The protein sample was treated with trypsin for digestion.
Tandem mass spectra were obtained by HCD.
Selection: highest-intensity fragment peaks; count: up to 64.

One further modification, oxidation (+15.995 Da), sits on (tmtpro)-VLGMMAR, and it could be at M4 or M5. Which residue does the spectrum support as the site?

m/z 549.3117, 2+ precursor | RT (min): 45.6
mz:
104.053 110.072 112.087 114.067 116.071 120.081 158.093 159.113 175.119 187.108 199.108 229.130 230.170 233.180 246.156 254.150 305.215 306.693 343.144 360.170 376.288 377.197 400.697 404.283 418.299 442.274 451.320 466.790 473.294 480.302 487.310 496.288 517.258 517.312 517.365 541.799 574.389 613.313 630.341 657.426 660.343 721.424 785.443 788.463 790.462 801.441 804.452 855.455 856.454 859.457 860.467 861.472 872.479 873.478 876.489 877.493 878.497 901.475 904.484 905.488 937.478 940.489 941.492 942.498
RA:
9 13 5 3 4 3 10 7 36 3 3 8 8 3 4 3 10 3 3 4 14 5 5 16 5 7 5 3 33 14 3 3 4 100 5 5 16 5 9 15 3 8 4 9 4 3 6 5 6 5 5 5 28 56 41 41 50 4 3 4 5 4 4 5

M4, not M5, is consistent with y3 at 377.197 and b4 at 721.424. site: M4 | peptide: (tmtpro)-VLGM(ox)MAR.

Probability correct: 99%
Peak assignments: M immonium 104.053 | R-17 immonium 112.087 | y1-17 158.093 | y1 175.119 | y2-17 229.130 | y2 246.156 | tag ion 305.215 | y3-17 360.170 | a1 376.288 | y3 377.197 | b1 404.283 | y5-64 517.258 | parent-64^2 517.312 | b2 517.365 | b3 574.389 | y6-64 630.341 | b4-64 657.426 | b4 721.424 | b5-64 788.463 | b6-18 905.488